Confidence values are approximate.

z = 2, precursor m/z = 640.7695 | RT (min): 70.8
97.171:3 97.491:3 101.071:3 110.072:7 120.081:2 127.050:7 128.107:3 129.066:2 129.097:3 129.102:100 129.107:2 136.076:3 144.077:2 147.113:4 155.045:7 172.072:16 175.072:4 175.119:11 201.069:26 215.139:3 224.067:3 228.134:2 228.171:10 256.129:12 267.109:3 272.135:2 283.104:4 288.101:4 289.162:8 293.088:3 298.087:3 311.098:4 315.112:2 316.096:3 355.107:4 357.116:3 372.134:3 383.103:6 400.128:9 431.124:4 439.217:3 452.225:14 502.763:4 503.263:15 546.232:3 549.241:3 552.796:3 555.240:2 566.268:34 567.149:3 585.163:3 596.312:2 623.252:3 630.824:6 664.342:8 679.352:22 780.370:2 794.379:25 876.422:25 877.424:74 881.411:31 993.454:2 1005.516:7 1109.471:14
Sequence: GNC[Nethylmaleimide]SDINYNR
Certainty: 99%
Close rivals: none found
Calculated mass: 1279.5251 Da; Precursor mass error: -0.5 ppm
What each peak is:
97.171 3 ?
97.491 3 ?
101.071 3 ?
110.072 7 ?
120.081 2 ?
127.050 7 ?
128.107 3 ?
129.066 2 ?
129.097 3 ?
129.102 100 ?
129.107 2 ?
136.076 3 Imm-Y
144.077 2 a2
147.113 4 ?
155.045 7 b2-NH3
172.072 16 b2
175.072 4 ?
175.119 11 y1
201.069 26 ?
215.139 3 ?
224.067 3 ?
228.134 2 ?
228.171 10 ?
256.129 12 ?
267.109 3 ?
272.135 2 y2-NH3
283.104 4 ?
288.101 4 ?
289.162 8 y2
293.088 3 ?
298.087 3 ?
311.098 4 ?
315.112 2 ?
316.096 3 ?
355.107 4 ?
357.116 3 ?
372.134 3 a3
383.103 6 b3-NH3
400.128 9 b3
431.124 4 int. C[Nethylmaleimide]SD
439.217 3 ?
452.225 14 y3
502.763 4 ?
503.263 15 ?
546.232 3 y8-H2O^2+
549.241 3 y4-NH3
552.796 3 ?
555.240 2 y8^2+
566.268 34 y4
567.149 3 ?
585.163 3 b5-NH3
596.312 2 ?
623.252 3 ?
630.824 6 ?
664.342 8 ?
679.352 22 y5
780.370 2 ?
794.379 25 y6
876.422 25 ?
877.424 74 ?
881.411 31 y7
993.454 2 ?
1005.516 7 ?
1109.471 14 y8

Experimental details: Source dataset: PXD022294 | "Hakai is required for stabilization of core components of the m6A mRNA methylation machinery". The analysed material came from Drosophila melanogaster. Recorded for this sample: strain: S2R+; material: cells; genotype: control knockdown (lacZ dsRNA). The peptides result from digestion with trypsin. Fragmentation was carried out by HCD, with Q Exactive Plus as the instrument.